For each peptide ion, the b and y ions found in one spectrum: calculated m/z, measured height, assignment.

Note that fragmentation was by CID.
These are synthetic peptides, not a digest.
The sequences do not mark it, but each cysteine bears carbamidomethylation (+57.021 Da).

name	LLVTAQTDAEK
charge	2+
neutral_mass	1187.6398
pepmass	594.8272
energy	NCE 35
Peak m/z	Abundance	assignment
863.411	999	y8
962.479	969	y9
481.743	519	y9(2+)
762.363	450	y7
227.175	380	b2
691.326	360	y6
563.267	350	y5
326.244	180	b3
1042.542	160	b10
427.292	140	b4
498.329	140	b5
462.219	130	y4
727.435	110	b7
538.285	90	y10(2+)
913.499	90	b9
626.387	70	b6
381.685	60	y7(2+)
347.193	50	y3
842.462	50	b8
276.155	40	y2
432.209	20	y8(2+)
1075.563	20	y10
282.137	10	y5(2+)
//

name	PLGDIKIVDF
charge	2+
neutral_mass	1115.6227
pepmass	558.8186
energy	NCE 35
Peak m/z	Abundance	assignment
906.493	999	y8
476.279	719	b9(2+)
836.524	470	b8
383.193	310	b4
734.445	300	y6
281.113	260	y2
211.144	230	b2
951.551	180	b9
737.456	160	b7
621.361	150	y5
1019.577	140	y9
496.277	120	b5
418.766	100	b8(2+)
624.372	100	b6
166.086	60	y1
849.472	50	y7
268.166	40	b3
380.182	40	y3
493.266	40	y4
369.231	30	b7(2+)
453.750	30	y8(2+)
425.239	20	y7(2+)
510.292	20	y9(2+)
//

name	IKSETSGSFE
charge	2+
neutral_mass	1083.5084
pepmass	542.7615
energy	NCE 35
Peak m/z	Abundance	assignment
937.463	999	b9
843.337	913	y8
790.394	505	b8
526.214	483	y5
295.129	430	y2
627.262	387	y6
559.309	354	b5
458.261	311	b4
646.341	311	b6
469.235	290	b9(2+)
242.186	279	b2
439.182	204	y4
703.362	150	b7
971.432	140	y9
395.701	118	b8(2+)
486.219	97	y9(2+)
382.161	75	y3
329.218	54	b3
756.305	54	y7
323.674	11	b6(2+)
//

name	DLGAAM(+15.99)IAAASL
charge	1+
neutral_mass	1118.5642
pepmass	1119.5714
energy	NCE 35
Peak m/z	Abundance	assignment
901.445	999	b10
988.477	699	b11
830.408	330	b9
759.371	130	b8
688.333	120	b7
545.329	30	y6
891.460	30	y10
575.249	20	b6
692.365	20	y7
763.402	20	y8
1004.544	20	y11
//

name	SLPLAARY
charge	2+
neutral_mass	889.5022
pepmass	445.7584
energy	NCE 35
Peak m/z	Abundance	assignment
345.700	999	y6(2+)
690.393	210	y6
201.123	60	b2
709.436	60	b7
182.081	30	y1
409.219	30	y3
480.257	30	y4
482.297	30	b5
355.221	20	b7(2+)
411.260	10	b4
593.341	10	y5
//

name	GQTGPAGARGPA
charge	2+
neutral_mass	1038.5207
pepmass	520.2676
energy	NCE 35
Peak m/z	Abundance	assignment
512.246	999	b6
491.757	220	y11(2+)
427.728	200	y10(2+)
475.744	200	b11(2+)
696.379	190	y8
854.448	180	y10
753.400	140	y9
528.289	110	y6
187.108	100	y2
640.305	90	b8
471.267	80	y5
441.209	70	b5
400.230	60	y4
599.326	60	y7
796.406	60	b9
348.693	50	y8(2+)
287.135	40	b3
377.204	40	y9(2+)
853.427	40	b10
186.087	30	b2
244.129	30	y3
344.156	30	b4
569.268	30	b7
398.707	20	b9(2+)
//

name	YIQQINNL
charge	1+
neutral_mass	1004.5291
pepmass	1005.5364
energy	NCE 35
Peak m/z	Abundance	assignment
646.356	999	b5
874.442	839	b7
729.389	420	y6
760.399	380	b6
533.272	370	b4
601.330	230	y5
405.213	130	b3
473.272	90	y4
842.473	40	y7
360.188	30	y3
//

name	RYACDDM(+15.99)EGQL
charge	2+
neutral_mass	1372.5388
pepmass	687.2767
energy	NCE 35
Peak m/z	Abundance	assignment
621.729	999	b10(2+)
1057.371	110	b8
557.700	90	b9(2+)
928.329	90	b7
529.189	80	b8(2+)
1114.393	70	b9
666.266	60	b5
391.209	50	b3
551.240	50	b4
320.172	30	b2
781.293	30	b6
983.344	30	y8
446.225	20	y4
593.260	20	y5
823.314	20	y7
1054.382	20	y9
317.182	10	y3
708.287	10	y6
//

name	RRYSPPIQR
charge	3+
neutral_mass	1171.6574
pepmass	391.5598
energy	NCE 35
Peak m/z	Abundance	assignment
513.314	999	y4
499.780	742	b8(2+)
435.751	728	b7(2+)
282.156	685	b4(2+)
305.687	628	y5(2+)
610.367	614	y5
175.119	485	y1
508.785	371	y8(2+)
379.209	285	b6(2+)
416.262	243	y3
157.108	171	b2(2+)
303.178	171	y2
313.210	157	b2
238.640	128	b3(2+)
330.682	114	b5(2+)
257.161	100	y4(2+)
349.203	71	y6(2+)
697.399	71	y6
860.462	57	y7
476.273	43	b3
208.634	29	y3(2+)
//

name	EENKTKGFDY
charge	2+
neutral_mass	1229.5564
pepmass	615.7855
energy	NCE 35
Peak m/z	Abundance	assignment
501.198	999	y4
525.249	939	b9(2+)
486.743	390	y8(2+)
730.341	310	y6
297.108	140	y2
551.264	140	y9(2+)
629.293	90	y5
934.463	80	b8
972.479	80	y8
467.735	70	b8(2+)
444.177	60	y3
858.436	60	y7
182.081	50	y1
1049.490	40	b9
429.721	30	y7(2+)
602.278	30	b5
259.092	20	b2
373.135	20	b3
787.394	20	b7
//

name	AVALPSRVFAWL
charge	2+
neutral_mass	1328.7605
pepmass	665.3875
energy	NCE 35
Peak m/z	Abundance	assignment
599.840	999	b11(2+)
975.541	909	y8
1012.594	500	b10
941.557	280	b9
355.234	190	b4
318.181	180	y2
794.488	170	b8
544.816	150	y9(2+)
580.335	120	y10(2+)
242.150	110	b3
536.287	110	y4
389.218	100	y3
488.274	90	y8(2+)
635.355	50	y5
506.801	40	b10(2+)
695.420	40	b7
1088.625	40	y9
1159.662	40	y10
629.869	30	y11(2+)
878.488	20	y7
1198.673	10	b11
//